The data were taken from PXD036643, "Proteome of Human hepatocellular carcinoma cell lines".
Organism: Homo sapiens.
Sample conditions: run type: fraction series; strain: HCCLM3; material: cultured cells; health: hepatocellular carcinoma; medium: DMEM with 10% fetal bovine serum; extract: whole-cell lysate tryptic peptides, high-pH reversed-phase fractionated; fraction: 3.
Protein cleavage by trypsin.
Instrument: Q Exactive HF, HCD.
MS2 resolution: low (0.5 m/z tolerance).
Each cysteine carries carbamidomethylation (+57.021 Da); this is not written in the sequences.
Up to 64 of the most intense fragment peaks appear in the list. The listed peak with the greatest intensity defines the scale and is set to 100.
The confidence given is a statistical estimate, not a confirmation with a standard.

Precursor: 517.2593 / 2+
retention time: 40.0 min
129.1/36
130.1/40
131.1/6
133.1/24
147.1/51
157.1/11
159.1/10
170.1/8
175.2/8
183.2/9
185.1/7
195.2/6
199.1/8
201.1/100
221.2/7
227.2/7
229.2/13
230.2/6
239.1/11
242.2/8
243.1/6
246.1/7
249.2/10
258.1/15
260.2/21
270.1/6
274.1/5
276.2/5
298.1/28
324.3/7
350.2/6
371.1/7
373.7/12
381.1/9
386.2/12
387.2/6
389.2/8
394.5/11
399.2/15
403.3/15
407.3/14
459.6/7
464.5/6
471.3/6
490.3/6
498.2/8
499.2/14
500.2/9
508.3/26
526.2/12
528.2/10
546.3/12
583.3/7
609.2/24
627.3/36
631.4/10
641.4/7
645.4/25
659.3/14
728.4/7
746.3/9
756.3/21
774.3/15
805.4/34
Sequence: DLCHTFIK (0.99)
Mods: only the fixed ones; Intensity explained: 56%; Species: Homo sapiens
Assigned peaks: 201.1 is a2, 147.1 is y1, 130.1 is y1-NH3, 129.1 is y1-H2O, 627.3 is b5, 805.4 is y6, 508.3 is y4, 645.4 is y5, 609.2 is b5-H2O, 260.2 is y2, 756.3 is b6-H2O, 774.3 is b6, 403.3 is y6²⁺, 407.3 is y3, 229.2 is b2, 526.2 is b4, 746.3 is a6, 242.2 is y2-H2O, 498.2 is a4, 371.1 is b3-H2O, 490.3 is y4-H2O